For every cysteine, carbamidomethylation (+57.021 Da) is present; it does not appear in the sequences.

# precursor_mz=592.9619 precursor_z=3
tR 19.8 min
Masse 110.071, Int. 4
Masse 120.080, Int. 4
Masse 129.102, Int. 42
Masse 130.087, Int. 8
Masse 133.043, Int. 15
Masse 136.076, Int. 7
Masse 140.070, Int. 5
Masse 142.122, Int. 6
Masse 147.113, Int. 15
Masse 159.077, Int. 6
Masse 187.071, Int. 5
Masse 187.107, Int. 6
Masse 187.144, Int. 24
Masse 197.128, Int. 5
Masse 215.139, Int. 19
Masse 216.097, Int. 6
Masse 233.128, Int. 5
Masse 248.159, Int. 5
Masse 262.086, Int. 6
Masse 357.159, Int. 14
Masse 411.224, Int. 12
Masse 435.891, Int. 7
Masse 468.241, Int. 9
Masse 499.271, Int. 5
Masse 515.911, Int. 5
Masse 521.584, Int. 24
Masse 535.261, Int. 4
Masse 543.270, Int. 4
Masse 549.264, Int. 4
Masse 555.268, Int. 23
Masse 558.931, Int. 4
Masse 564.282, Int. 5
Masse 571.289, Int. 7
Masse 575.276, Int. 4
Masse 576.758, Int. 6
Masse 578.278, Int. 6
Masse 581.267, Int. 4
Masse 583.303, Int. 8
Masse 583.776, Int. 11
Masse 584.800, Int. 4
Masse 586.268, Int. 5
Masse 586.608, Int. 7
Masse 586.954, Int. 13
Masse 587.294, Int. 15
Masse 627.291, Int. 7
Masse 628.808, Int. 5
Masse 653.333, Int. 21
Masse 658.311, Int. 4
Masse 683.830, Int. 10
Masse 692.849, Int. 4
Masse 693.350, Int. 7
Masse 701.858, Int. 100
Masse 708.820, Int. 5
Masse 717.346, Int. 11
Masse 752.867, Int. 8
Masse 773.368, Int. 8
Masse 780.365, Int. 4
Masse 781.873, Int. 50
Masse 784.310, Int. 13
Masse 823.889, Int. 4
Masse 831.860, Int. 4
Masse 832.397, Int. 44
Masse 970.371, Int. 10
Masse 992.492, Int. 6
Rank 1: ITCPHNSRIATDYTK
Reliability: 99%
Chemical formula: C75H121N23O25S
Precursor error: +0.8 ppm
Backbone bonds with an ion: 8 of 14
Stretches of unproven order: N6-D12
Ions assigned: immonium H (110.071), y(1)-18 (129.102), y(1)-17 (130.087), immonium C(cam) (133.043), immonium Y (136.076), y(1) (147.113), a(2) (187.144), b(2)-18 (197.128), b(2) (215.139), y(2) (248.159), int. TC (262.086), b(3)-18 (357.159), y(3) (411.224), y(12)^3+ (468.241), y(13)^3+ (521.584), y(14)^3+ (555.268), y(10)^2+ (584.800), p-18^3+ (586.954), y(11)^2+ (653.333), b(12)^2+ (683.830), y(12)-18^2+ (692.849), y(12)-17^2+ (693.350), y(12)^2+ (701.858), y(13)^2+ (781.873), y(14)-17^2+ (823.889), y(14)^2+ (832.397)

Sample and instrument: The sample: run type: standard. Fragmentation was done with HCD. Origin: chemical peptide synthesis.